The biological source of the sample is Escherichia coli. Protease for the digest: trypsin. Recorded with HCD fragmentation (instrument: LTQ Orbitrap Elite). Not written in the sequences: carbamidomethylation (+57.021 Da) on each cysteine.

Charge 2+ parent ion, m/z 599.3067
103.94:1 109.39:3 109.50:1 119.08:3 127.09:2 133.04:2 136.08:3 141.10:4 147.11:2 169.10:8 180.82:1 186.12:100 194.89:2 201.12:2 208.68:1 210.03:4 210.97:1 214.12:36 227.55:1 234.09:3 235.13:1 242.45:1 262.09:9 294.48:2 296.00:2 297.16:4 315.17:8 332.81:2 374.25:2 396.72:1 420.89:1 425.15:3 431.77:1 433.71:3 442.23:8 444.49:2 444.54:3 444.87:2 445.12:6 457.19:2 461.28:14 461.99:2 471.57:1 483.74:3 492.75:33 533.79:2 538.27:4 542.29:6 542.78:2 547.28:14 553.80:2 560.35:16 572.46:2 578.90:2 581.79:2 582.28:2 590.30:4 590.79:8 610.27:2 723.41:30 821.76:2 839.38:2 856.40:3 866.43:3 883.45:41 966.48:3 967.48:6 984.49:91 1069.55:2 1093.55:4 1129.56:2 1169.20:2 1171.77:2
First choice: NVTCYVSRAK, confident
Modified residues: only the fixed ones
Monoisotopic mass: 1196.5972 Da
Error: +1.4 ppm
Backbone bonds with an ion: 8 of 9
From protein: Protein CreA (creA, P0AE93)
Organism: Escherichia coli
Neutral mass: 1196.599 Da
Residues the ladder does not order: R8-A9
Assigned peaks: 133.04: Imm-C(cam); 136.08: Imm-Y; 147.11: y1; 186.12: a2; 201.12: y2-NH3; 214.12: b2; 234.09: int. TC-CO; 262.09: int. TC; 297.16: b3-H2O; 315.17: b3; 374.25: y3; 425.15: int. TCY; 433.71: y7-NH3++; 442.23: y7++; 457.19: b4-H2O; 461.28: y4; 483.74: y8-H2O++; 492.75: y8++; 542.29: y9++; 542.78: y9++ 13C; 560.35: y5; 590.30: parent-H2O++; 590.79: parent-NH3++; 723.41: y6; 866.43: y7-NH3; 883.45: y7; 966.48: y8-H2O; 984.49: y8